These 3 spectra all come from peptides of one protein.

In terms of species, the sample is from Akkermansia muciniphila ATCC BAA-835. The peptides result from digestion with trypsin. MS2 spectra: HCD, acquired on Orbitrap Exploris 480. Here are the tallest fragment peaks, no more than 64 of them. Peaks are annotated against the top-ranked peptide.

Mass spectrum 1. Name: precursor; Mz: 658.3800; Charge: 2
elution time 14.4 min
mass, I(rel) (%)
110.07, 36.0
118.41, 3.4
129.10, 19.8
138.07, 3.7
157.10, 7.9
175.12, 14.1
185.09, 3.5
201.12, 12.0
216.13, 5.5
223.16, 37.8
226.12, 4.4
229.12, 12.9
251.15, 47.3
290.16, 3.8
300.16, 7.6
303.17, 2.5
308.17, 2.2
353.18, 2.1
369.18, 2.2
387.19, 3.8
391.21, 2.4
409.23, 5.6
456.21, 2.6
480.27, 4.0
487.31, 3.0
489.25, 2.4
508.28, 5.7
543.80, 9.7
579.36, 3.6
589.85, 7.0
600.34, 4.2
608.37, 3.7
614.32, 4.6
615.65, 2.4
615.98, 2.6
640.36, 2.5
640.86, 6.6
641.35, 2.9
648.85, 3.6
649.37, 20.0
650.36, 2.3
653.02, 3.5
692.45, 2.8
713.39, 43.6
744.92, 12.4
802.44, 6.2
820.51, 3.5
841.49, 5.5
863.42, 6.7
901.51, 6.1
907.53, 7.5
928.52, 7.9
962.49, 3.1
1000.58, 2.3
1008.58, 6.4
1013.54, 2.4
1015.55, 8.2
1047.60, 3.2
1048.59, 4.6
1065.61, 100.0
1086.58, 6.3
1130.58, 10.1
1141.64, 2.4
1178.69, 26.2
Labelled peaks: 175.12 y(1) | 579.36 y(4) | 692.45 y(5) | 820.51 y(6) | 907.53 y(7) | 1008.58 y(8) | 1065.61 y(9) | 1178.69 y(10) | 589.85 y(10)++ | 251.15 b(2) | 308.17 b(3) | 1013.54 b(9) | 1141.64 b(10) | 1047.60 y(9)-H2O | 1048.59 y(9)-NH3 | 290.16 b(3)-H2O | 391.21 b(4)-H2O | 223.16 a(2) | 649.37 precursor-H2O++ | 110.07 H immonium
Peptide call: HLGTSQIYLKR
Estimated confidence: very strong
Close rivals: none
Further peaks fit a co-eluting peptide: DKNKPFMLVVGHKAPHR (3+, m/z 658.70): 480.27 y(4) | 608.37 y(5) | 802.44 y(7) | 901.51 y(8) | 1000.58 y(9)

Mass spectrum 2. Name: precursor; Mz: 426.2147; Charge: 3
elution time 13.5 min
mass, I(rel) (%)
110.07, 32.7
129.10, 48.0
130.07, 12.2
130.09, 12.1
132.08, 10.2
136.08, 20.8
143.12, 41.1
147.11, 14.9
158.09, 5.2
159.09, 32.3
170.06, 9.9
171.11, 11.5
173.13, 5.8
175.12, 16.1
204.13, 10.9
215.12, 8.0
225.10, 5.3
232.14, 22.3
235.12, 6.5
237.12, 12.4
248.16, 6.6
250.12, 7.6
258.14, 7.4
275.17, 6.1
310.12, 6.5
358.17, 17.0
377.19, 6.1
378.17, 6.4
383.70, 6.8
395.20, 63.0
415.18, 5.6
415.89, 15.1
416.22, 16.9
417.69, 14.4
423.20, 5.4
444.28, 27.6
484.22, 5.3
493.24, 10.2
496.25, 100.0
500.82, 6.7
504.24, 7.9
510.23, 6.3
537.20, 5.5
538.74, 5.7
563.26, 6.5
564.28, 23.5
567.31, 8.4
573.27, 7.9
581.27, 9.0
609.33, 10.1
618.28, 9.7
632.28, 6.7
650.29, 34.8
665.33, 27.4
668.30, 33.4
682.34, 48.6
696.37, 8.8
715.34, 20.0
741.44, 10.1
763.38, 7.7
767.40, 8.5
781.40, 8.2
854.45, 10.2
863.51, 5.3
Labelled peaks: 175.12 y(1) | 232.14 y(2) | 395.20 y(3) | 496.25 y(4) | 609.33 y(5) | 696.37 y(6) | 767.40 y(7) | 171.11 b(2) | 423.20 b(4) | 510.23 b(5) | 581.27 b(6) | 668.30 b(7) | 158.09 y(1)-NH3 | 377.19 y(3)-H2O | 378.17 y(3)-NH3 | 573.27 y(11)-H2O++ | 563.26 b(6)-H2O | 650.29 b(7)-H2O | 763.38 b(8)-H2O | 143.12 a(2) | 258.14 a(3) | 225.10 internal HS | 310.12 internal GDH | 110.07 H immonium | 136.08 Y immonium
Peptide call: LGDHSASITYGR
Estimated confidence: very strong
Close rivals: none

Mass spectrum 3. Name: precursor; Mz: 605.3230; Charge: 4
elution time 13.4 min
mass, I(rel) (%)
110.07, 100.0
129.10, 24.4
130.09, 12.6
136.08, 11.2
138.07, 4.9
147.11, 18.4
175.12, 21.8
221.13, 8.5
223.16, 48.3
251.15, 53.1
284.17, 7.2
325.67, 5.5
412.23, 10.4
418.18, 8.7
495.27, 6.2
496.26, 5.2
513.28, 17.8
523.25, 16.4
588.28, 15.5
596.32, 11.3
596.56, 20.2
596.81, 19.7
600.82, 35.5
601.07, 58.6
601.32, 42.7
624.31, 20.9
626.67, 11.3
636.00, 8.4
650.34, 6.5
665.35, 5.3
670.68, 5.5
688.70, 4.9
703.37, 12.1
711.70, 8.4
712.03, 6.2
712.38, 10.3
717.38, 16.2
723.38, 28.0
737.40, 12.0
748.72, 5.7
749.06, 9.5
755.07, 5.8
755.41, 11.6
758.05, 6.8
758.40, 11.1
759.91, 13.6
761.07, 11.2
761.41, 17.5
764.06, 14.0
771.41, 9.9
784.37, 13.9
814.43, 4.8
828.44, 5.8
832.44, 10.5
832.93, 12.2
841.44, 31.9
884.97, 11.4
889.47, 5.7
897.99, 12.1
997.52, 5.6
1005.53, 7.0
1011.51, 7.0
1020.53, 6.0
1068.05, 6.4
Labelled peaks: 147.11 y(1) | 284.17 y(2) | 412.23 y(4) | 513.28 y(5) | 650.34 y(6) | 325.67 y(6)++ | 703.37 y(12)++ | 759.91 y(13)++ | 841.44 y(14)++ | 897.99 y(15)++ | 1005.53 y(17)++ | 670.68 y(17)+++ | 723.38 y(19)+++ | 761.07 y(20)+++ | 251.15 b(2) | 496.26 b(5) | 624.31 b(6) | 737.40 b(7) | 771.41 b(13)++ | 884.97 b(15)++ | 636.00 b(16)+++ | 688.70 b(18)+++ | 1068.05 b(19)++ | 712.38 b(19)+++ | 758.05 b(20)+++ | 129.10 y(1)-H2O | 130.09 y(1)-NH3 | 495.27 y(5)-H2O | 832.44 y(14)-H2O++ | 832.93 y(14)-NH3++ | 889.47 y(15)-NH3++ | 223.16 a(2) | 596.32 a(6) | 600.82 precursor-H2O++++ | 601.07 precursor-NH3++++ | 110.07 H immonium | 136.08 Y immonium | 601.32 precursor-NH3++++ 13C | 758.40 b(20)+++ 13C | 761.41 y(20)+++ 13C
Peptide call: HLGTSQIYLKREDLNHTGAHK
Estimated confidence: very strong
Close rivals: none

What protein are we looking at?
Tryptophan synthase beta chain (trpB, B2UM74).

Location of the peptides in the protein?
HLGTSQIYLKR (76-86), HLGTSQIYLKREDLNHTGAHK (76-96), LGDHSASITYGR (272-283).

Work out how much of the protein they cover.
A total of 33 of 407 residues (8%).